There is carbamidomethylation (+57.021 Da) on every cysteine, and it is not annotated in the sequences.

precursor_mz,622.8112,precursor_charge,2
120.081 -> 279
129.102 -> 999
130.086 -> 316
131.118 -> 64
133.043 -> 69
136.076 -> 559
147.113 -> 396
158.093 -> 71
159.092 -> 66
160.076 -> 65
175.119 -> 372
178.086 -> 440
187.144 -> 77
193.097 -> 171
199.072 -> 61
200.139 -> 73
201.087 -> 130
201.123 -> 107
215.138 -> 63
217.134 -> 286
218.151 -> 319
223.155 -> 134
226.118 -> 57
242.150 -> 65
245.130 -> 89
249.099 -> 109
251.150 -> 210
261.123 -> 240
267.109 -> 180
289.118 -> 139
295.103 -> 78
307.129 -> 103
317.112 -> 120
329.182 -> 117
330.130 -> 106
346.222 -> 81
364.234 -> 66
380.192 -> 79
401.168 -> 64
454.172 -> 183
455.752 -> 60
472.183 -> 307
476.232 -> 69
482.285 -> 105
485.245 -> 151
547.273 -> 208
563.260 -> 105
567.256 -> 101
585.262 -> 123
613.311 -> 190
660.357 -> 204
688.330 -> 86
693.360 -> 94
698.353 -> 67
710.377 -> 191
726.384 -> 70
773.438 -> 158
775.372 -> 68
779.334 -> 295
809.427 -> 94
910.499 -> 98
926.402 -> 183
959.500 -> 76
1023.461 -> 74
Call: [Acetyl]-YEHLIAEEAK
Assignment confidence: leaning
Interpreted peaks:
120.081 -> 279 (?)
129.102 -> 999 (y1-H2O)
130.086 -> 316 (y1-NH3)
131.118 -> 64 (?)
133.043 -> 69 (?)
136.076 -> 559 (Imm-Y)
147.113 -> 396 (y1)
158.093 -> 71 (?)
159.092 -> 66 (?)
160.076 -> 65 (?)
175.119 -> 372 (?)
178.086 -> 440 (a1)
187.144 -> 77 (?)
193.097 -> 171 (?)
199.072 -> 61 (?)
200.139 -> 73 (y2-H2O)
201.087 -> 130 (?)
201.123 -> 107 (y2-NH3)
215.138 -> 63 (?)
217.134 -> 286 (?)
218.151 -> 319 (y2)
223.155 -> 134 (?)
226.118 -> 57 (?)
242.150 -> 65 (?)
245.130 -> 89 (?)
249.099 -> 109 (?)
251.150 -> 210 (?)
261.123 -> 240 (?)
267.109 -> 180 (?)
289.118 -> 139 (?)
295.103 -> 78 (?)
307.129 -> 103 (a2)
317.112 -> 120 (b2-H2O)
329.182 -> 117 (y3-H2O)
330.130 -> 106 (internal-AEE)
346.222 -> 81 (?)
364.234 -> 66 (internal-HLI)
380.192 -> 79 (internal-EHL)
401.168 -> 64 (internal-AEEA)
454.172 -> 183 (b3-H2O)
455.752 -> 60 (y8^2)
472.183 -> 307 (b3)
476.232 -> 69 (y4)
482.285 -> 105 (?)
485.245 -> 151 (?)
547.273 -> 208 (y5)
563.260 -> 105 (?)
567.256 -> 101 (b4-H2O)
585.262 -> 123 (b4)
613.311 -> 190 (?)
660.357 -> 204 (y6)
688.330 -> 86 (?)
693.360 -> 94 (?)
698.353 -> 67 (b5)
710.377 -> 191 (?)
726.384 -> 70 (?)
773.438 -> 158 (y7)
775.372 -> 68 (?)
779.334 -> 295 (?)
809.427 -> 94 (?)
910.499 -> 98 (y8)
926.402 -> 183 (?)
959.500 -> 76 (?)
1023.461 -> 74 (?)

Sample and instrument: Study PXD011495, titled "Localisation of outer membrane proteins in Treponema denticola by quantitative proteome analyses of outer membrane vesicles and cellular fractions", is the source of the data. Origin (species): Treponema denticola ATCC 35405. The sample: strain: ATCC 35405. Cleaved with trypsin. The measurements were made on Q Exactive.